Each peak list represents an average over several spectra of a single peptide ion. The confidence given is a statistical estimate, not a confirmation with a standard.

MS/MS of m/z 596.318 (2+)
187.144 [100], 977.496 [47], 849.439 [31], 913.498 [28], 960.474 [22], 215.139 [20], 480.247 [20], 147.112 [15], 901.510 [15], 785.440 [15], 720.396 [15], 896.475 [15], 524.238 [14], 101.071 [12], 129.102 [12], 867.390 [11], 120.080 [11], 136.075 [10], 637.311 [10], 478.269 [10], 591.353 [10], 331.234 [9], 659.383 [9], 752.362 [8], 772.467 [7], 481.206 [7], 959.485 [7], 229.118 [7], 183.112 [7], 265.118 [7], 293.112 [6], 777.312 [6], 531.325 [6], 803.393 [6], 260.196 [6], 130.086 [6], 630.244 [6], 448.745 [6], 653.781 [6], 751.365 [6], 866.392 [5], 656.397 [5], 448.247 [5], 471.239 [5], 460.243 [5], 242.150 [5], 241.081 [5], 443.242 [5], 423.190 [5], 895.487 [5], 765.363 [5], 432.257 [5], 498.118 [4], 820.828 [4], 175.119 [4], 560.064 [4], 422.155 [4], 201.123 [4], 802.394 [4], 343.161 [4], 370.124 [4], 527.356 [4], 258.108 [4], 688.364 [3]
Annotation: 147.112 y1 +K; 260.196 y2 +L; 331.234 y3 +A; 478.269 y4 +M(+15.99); 591.353 y5 +L; 720.396 y6 +E; 849.439 y7 +E; 977.496 y8 +Q; 215.139 b2 +TL; 129.102 y1-H2O; 130.086 y1-NH3; 527.356 y5-CH4SO; 656.397 y6-CH4SO; 785.440 y7-CH4SO; 913.498 y8-CH4SO; 959.485 y8-H2O; 960.474 y8-NH3; 480.247 y8-H2O++; 187.144 a2; 242.150 int. LQ; 258.108 int. QE; 101.071 imm. Q
Putative peptide: TLQEELM(+15.99)ALK
Match probability: 99%
Formula: C51H90N12O18S
Monoisotopic mass: 1190.6217 Da
Matched intensity: 60%
Cleavages seen: 8 of 9
Protein: Keratin, type I cytoskeletal 9 (KRT9, P35527)
Protein positions: 280-289
Order taken from the database: T1-L2

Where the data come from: Derived from Homo sapiens. The technique used to fragment the peptides was HCD.